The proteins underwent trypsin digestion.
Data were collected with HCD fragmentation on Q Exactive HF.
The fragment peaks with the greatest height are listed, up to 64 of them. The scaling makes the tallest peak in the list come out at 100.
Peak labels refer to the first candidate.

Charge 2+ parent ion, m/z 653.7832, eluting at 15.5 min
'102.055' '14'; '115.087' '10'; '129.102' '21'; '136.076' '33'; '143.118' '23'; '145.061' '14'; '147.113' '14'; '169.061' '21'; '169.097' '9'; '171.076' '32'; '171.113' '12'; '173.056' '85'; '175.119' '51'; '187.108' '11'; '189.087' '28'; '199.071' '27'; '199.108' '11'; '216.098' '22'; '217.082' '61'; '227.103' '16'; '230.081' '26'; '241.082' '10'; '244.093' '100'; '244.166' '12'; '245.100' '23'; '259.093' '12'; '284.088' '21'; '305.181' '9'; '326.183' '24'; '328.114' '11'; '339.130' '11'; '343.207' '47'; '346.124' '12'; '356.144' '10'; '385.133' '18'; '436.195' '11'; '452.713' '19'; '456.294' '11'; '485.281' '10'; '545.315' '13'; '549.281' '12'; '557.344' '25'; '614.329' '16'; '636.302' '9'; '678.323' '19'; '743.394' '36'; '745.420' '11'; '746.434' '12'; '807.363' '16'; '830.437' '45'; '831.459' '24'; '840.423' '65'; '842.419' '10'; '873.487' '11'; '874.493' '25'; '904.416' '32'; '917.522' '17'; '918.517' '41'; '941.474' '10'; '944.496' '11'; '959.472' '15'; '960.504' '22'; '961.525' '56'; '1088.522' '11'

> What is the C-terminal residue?
R, that is, arginine.

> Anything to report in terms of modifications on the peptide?
Yes, this peptide has oxidation on M9.

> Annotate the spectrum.
- 175.119: y1
- 436.195: y3
- 549.281: y4
- 678.323: y5
- 807.363: y6
- 904.416: y7
- 452.713: y7 2+
- 485.281: y4-CH4SO
- 614.329: y5-CH4SO
- 840.423: y7-CH4SO
- 941.474: y8-CH4SO
- 169.061: b2-H2O
- 284.088: b3-H2O
- 385.133: b4-H2O
- 102.055: a1

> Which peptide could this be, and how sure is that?
1) EGDTPEEIM[+15.9949]NR (99%)

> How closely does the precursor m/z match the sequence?
Taking 653.7826 as the calculated m/z, the error equals +0.9 ppm.